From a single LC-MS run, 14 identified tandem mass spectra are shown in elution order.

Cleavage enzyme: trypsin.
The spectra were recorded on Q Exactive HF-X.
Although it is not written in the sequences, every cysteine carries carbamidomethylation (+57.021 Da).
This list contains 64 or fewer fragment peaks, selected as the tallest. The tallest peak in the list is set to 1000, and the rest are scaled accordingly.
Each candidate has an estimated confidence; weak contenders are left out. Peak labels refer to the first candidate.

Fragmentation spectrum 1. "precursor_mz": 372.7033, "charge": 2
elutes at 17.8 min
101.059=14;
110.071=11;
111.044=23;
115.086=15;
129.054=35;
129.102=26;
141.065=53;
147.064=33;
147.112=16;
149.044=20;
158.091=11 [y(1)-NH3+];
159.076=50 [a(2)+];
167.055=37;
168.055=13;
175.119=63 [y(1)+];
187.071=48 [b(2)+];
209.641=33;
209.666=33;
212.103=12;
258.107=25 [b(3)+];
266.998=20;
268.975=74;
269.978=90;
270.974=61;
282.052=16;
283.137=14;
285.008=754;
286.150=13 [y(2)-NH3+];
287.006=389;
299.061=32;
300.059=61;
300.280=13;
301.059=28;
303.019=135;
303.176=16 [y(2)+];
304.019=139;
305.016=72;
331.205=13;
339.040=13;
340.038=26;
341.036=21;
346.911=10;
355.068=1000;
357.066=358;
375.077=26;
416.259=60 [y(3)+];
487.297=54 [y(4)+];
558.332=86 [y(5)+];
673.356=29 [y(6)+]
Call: ADAALQR
Certainty: good, 90%

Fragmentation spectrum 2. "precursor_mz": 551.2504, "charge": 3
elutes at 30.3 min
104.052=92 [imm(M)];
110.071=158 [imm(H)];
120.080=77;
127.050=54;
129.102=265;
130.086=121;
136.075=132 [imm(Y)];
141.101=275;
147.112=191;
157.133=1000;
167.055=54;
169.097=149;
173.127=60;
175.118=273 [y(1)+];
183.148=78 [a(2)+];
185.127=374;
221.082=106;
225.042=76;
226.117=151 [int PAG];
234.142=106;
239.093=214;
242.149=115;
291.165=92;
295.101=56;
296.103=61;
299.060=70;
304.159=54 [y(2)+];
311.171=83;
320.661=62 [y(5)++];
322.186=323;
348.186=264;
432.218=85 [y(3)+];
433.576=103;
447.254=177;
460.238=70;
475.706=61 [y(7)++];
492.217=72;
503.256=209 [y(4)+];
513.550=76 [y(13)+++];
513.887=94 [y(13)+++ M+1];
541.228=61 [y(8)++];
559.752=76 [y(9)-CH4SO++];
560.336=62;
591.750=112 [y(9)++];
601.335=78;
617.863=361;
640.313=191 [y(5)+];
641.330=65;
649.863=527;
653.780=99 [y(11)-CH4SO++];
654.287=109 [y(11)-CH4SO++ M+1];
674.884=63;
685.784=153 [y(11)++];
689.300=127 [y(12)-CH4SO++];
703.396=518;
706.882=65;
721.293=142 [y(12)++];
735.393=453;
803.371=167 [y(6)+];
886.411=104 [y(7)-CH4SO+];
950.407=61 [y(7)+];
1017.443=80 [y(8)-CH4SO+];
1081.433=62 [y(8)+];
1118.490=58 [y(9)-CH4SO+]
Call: IPAGMTMM[Oxidation]YHAQER
Certainty: firm, 98%

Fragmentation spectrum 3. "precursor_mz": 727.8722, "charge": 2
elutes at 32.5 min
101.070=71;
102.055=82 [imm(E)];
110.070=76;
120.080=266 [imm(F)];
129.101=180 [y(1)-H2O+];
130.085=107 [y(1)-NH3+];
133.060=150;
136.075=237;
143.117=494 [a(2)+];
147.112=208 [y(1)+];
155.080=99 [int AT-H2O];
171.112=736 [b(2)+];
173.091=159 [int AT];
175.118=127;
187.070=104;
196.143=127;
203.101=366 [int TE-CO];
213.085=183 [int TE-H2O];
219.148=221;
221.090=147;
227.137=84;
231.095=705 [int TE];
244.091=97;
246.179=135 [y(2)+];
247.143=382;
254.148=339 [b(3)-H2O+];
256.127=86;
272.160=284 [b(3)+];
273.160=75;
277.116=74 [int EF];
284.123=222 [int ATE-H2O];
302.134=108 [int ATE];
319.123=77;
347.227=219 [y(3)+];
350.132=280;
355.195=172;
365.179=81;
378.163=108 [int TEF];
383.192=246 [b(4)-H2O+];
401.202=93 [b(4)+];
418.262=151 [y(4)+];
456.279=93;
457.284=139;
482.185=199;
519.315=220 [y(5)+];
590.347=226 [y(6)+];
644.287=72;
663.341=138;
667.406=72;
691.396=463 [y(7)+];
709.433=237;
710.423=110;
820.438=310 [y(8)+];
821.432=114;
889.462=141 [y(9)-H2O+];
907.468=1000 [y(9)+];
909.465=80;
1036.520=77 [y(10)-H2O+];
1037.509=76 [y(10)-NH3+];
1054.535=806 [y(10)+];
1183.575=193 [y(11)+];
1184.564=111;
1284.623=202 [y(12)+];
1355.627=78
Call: VATEFSETATATVK
Certainty: firm, 99%

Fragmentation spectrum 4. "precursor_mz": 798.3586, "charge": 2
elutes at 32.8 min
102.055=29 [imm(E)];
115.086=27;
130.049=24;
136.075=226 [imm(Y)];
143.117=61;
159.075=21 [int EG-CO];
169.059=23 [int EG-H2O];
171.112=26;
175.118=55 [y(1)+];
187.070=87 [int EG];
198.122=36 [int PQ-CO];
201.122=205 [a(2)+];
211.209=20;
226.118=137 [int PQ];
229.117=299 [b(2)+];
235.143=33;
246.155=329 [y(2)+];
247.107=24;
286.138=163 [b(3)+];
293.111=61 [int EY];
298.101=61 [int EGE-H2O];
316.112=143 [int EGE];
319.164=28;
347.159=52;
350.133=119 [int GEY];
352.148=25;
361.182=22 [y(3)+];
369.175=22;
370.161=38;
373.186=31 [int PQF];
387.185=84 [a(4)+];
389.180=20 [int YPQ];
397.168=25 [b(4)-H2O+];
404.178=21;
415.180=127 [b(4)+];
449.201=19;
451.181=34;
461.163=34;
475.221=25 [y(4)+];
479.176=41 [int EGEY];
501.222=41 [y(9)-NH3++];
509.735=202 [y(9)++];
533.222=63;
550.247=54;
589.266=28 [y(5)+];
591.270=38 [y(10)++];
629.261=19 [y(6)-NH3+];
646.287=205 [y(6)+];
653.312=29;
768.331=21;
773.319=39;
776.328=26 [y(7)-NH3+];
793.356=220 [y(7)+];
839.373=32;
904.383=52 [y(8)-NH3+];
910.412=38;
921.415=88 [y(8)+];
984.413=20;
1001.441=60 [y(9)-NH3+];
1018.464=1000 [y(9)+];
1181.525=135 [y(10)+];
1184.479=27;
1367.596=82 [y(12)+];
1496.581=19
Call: VEGEYPQFGNNDAR
Certainty: firm, 99%

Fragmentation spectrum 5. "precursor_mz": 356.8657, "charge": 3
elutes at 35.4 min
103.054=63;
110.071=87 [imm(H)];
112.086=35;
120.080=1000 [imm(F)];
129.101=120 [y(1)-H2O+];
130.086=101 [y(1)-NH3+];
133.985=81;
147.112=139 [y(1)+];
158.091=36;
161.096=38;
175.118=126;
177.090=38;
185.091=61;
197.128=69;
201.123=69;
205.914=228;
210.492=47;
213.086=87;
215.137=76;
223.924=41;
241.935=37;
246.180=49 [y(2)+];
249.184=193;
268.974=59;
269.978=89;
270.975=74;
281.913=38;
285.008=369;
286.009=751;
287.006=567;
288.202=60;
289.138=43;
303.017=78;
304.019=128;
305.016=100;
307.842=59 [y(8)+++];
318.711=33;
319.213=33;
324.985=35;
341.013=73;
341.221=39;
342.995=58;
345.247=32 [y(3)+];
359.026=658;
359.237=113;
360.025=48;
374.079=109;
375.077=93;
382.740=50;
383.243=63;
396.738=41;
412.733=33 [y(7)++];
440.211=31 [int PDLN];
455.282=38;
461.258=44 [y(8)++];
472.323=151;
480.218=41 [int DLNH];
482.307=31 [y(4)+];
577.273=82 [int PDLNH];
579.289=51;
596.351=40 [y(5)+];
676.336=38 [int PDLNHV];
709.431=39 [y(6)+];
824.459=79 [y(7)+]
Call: FPDLNHVVK
Certainty: firm, 99%

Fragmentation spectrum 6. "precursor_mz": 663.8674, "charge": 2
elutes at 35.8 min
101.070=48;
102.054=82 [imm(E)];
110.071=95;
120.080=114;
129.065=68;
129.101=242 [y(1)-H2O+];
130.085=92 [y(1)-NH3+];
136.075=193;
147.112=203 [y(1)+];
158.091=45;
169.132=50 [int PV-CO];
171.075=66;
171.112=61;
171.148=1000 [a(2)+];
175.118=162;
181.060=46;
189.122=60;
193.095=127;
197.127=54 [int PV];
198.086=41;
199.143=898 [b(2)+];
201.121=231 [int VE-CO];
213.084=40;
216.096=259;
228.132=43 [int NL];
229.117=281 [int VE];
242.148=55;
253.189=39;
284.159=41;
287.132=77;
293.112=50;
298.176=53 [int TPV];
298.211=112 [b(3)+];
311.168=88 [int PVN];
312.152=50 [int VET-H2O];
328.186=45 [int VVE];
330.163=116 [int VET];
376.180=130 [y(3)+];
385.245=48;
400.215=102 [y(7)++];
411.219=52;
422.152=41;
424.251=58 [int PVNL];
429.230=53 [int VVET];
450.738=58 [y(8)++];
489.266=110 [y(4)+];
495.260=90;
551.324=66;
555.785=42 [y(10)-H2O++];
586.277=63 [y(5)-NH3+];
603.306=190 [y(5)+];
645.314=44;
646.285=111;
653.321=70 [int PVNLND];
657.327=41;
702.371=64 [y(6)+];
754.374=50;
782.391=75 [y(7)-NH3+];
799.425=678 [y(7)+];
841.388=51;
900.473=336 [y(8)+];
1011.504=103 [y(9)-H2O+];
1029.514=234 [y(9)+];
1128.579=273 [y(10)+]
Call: VVVETPVNLNDK
Certainty: firm, 99%

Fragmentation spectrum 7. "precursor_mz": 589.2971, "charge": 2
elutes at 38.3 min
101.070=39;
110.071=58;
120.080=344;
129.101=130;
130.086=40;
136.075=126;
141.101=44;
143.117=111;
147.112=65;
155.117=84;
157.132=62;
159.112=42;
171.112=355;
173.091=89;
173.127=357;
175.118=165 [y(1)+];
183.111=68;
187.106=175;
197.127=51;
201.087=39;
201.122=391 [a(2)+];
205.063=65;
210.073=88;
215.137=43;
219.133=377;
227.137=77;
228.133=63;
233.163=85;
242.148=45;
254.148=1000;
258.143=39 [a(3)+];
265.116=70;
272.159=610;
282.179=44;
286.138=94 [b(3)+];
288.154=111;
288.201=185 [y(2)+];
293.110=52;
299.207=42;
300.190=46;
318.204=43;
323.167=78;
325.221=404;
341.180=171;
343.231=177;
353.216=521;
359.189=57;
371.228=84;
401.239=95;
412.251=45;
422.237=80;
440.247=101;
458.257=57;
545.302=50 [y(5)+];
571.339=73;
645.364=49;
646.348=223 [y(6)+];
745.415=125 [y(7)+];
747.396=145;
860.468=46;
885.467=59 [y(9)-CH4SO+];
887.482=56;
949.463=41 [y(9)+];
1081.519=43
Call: DLGM[Oxidation]VTAADLR
Certainty: good, 90%

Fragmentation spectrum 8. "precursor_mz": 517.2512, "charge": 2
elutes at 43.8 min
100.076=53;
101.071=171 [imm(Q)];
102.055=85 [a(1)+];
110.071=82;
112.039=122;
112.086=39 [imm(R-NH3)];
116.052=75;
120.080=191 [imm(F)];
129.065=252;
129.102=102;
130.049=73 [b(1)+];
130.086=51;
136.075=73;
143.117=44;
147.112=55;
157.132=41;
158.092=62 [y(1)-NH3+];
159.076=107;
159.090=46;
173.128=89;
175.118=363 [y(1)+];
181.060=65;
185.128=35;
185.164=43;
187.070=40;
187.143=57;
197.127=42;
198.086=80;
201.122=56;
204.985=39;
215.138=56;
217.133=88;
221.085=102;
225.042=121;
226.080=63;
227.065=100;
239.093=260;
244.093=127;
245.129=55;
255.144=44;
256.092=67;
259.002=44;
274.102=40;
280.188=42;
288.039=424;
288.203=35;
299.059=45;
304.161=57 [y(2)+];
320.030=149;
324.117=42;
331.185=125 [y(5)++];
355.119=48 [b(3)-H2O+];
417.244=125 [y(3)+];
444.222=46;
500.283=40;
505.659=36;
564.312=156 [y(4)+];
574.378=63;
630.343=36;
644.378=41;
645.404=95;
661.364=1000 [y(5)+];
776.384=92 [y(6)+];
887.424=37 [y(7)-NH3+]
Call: [Acetyl]-SQDPFLER
Certainty: firm, 99%

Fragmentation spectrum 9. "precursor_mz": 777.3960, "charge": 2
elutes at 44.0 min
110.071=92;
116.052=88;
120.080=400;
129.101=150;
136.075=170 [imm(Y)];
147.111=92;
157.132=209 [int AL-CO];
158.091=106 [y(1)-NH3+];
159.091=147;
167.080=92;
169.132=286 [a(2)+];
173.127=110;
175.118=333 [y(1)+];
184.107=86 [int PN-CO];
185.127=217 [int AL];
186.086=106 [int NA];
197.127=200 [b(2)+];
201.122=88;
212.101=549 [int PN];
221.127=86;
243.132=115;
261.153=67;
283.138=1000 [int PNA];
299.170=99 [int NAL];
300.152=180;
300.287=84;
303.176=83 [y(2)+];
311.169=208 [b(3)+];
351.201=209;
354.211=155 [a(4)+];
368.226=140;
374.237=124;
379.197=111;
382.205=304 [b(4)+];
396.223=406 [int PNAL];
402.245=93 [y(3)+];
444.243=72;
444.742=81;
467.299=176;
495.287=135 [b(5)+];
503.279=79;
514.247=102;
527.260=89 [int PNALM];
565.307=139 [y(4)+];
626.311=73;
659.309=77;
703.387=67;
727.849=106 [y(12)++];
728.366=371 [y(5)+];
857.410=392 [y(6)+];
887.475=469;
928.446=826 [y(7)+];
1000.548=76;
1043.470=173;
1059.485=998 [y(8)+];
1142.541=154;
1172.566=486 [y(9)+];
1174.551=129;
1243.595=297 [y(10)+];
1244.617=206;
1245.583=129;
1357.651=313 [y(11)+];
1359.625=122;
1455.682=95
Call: VPNALMAEYYVQR
Certainty: firm, 99%

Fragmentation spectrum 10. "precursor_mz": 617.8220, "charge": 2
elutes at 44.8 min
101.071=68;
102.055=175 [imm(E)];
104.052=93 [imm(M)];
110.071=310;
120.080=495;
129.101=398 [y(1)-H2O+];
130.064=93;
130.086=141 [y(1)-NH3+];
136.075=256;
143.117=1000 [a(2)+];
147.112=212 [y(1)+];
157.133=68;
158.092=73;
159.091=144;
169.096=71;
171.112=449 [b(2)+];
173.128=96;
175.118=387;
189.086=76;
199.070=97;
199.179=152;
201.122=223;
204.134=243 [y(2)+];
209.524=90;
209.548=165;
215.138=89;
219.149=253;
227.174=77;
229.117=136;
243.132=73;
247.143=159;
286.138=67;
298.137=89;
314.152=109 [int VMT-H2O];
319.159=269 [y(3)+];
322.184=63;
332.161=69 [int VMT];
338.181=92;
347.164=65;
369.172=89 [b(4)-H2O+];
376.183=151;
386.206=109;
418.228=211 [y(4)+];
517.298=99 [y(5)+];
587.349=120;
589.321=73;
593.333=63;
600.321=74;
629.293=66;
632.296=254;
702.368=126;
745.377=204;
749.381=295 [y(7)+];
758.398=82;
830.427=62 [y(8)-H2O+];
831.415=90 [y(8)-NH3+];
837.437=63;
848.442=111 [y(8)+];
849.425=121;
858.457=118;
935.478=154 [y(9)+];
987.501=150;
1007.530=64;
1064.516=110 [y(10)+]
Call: GIESVMTVVDGK
Certainty: firm, 99%

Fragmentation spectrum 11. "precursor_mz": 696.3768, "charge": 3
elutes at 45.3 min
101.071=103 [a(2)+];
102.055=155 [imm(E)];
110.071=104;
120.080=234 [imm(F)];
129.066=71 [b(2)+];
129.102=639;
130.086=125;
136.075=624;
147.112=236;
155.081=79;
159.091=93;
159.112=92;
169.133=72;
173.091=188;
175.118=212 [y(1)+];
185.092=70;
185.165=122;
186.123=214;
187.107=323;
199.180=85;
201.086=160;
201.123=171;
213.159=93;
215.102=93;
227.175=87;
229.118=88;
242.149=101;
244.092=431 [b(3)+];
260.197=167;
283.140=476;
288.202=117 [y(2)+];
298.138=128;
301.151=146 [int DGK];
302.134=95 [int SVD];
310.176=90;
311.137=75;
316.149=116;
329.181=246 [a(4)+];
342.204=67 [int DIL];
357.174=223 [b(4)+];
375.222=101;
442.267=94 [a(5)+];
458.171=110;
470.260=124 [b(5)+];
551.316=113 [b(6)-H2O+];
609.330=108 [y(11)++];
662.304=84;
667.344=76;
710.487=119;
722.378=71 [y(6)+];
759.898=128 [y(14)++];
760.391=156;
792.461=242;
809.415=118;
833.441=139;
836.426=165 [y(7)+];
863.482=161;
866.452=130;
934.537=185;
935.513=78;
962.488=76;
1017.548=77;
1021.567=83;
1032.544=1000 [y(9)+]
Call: AGDILVSVDGKPVNSFAELR
Certainty: firm, 99%

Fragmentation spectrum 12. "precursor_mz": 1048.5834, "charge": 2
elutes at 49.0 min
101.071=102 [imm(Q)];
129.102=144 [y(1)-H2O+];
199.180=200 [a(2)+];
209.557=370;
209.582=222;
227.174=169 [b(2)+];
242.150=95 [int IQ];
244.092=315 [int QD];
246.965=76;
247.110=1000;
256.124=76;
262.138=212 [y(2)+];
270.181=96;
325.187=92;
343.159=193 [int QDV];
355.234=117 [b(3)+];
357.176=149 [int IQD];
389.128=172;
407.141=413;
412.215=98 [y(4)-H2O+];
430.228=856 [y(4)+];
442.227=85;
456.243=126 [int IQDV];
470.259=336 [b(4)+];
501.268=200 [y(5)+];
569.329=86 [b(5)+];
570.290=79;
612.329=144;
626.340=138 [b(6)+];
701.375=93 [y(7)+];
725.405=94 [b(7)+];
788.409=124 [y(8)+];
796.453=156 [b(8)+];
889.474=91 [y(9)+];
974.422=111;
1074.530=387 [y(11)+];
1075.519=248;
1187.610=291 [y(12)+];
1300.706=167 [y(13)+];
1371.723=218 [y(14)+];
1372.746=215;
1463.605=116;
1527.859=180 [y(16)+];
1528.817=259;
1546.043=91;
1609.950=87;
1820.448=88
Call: IIQDVGVAIIGQTSSLAPADK
Certainty: firm, 99%

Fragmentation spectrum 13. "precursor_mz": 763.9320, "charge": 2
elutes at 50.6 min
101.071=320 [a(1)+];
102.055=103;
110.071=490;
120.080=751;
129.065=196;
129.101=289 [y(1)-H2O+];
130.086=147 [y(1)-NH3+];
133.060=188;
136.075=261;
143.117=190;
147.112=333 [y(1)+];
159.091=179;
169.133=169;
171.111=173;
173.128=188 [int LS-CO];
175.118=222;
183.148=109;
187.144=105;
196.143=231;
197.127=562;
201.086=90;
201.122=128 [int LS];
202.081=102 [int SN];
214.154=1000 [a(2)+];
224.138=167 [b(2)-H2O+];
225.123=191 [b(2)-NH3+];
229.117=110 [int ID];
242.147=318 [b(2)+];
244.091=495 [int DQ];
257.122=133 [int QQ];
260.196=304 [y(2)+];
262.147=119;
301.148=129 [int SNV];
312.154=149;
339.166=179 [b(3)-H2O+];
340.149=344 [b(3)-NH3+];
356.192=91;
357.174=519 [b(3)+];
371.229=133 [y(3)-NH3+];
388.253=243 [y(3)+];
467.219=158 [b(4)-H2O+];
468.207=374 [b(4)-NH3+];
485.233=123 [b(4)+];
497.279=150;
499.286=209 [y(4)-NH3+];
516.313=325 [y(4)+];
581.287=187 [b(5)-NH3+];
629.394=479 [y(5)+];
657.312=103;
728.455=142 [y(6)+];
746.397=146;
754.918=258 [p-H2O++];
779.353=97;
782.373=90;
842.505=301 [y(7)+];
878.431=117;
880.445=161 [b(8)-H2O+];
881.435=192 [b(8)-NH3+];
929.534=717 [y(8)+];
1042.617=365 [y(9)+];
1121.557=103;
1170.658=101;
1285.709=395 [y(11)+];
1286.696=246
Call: QIDQLSNVLQQLK
Certainty: firm, 99%

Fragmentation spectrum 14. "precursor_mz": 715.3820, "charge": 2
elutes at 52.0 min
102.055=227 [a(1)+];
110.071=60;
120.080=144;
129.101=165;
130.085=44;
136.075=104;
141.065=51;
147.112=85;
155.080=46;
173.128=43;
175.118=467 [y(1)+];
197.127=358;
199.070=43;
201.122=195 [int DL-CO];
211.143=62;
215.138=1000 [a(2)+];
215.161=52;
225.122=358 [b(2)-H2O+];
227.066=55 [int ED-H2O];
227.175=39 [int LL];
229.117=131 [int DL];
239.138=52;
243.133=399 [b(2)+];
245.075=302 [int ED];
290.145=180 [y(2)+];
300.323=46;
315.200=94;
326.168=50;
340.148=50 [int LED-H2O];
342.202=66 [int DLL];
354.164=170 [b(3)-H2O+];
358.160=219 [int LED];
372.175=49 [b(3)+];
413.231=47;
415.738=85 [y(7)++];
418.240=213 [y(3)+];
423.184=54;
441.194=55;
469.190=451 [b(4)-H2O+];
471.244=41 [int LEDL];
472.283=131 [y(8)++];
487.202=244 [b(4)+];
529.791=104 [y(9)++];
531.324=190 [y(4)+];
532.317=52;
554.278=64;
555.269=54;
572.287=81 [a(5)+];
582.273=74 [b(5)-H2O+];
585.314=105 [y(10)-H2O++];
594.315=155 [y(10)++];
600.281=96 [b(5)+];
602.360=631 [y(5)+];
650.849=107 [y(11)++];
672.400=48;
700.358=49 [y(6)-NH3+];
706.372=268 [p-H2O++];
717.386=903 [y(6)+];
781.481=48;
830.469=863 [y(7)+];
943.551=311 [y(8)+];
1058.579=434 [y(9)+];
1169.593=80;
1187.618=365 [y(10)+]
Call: ELEDLLDALKDR
Certainty: firm, 99%